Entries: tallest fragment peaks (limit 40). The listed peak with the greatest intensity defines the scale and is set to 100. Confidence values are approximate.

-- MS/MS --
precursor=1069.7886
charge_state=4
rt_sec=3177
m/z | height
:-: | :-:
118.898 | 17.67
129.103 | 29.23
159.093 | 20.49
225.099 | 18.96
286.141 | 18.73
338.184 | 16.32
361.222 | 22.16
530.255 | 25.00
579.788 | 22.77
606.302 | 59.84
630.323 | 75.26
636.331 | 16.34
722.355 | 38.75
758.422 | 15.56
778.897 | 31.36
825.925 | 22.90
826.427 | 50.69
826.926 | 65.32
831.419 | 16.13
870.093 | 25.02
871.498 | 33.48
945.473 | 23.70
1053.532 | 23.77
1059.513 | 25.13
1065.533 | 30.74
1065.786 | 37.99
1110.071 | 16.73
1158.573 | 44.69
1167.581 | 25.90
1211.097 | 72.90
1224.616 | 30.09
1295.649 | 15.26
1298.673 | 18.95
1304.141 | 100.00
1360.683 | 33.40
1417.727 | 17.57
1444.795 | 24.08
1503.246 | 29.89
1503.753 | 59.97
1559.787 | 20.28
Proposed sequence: HSIGPNPQNGGVIGDLLWSDLSMEWRDTLSELKPGDVSR, probability 99%
Formula: C186H291N53O61S | Calculated monoisotopic mass: 4275.1019 Da | Precursor error: +5.5 ppm | Intensity explained: 84% | Cleavages seen: 19 of 38 | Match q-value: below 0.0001 | Neutral mass: 4275.125 Da
Ion assignments: y22 2+ = 1304.141, y6 = 630.323, y21 2+ = 1211.097, b17-NH3 2+ = 826.926, y26 2+ iso1 = 1503.753, b6 = 606.302, b17-H2O 2+ = 826.427, b12 = 1158.573, b15 2+ = 722.355, precursor-NH3 4+ iso1 = 1065.786, y8 = 871.498, y23 2+ = 1360.683, b16 2+ = 778.897, precursor-NH3 4+ = 1065.533, y26 2+ = 1503.246, y20 2+ = 1167.581, b11 = 1059.513, b11 2+ = 530.255, y18 2+ = 1053.532, b9 = 945.473, b12 2+ = 579.788, y3 = 361.222, W immonium = 159.093, y27 2+ = 1559.787, b2 = 225.099, internal-IGD = 286.141, y19 2+ = 1110.071, b13 2+ = 636.331, b3 = 338.184, b8 = 831.419, y7 = 758.422

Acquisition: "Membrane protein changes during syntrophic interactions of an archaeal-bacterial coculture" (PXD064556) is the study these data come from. Species in the dataset: Nitratidesulfovibrio vulgaris str. Hildenborough and Methanococcus maripaludis S2. Sample details: material: whole cells; medium: CCMA medium, anaerobic, 37 °C; time: stationary phase. Protease used: trypsin. Instrument: Orbitrap Exploris 480; fragmentation: HCD.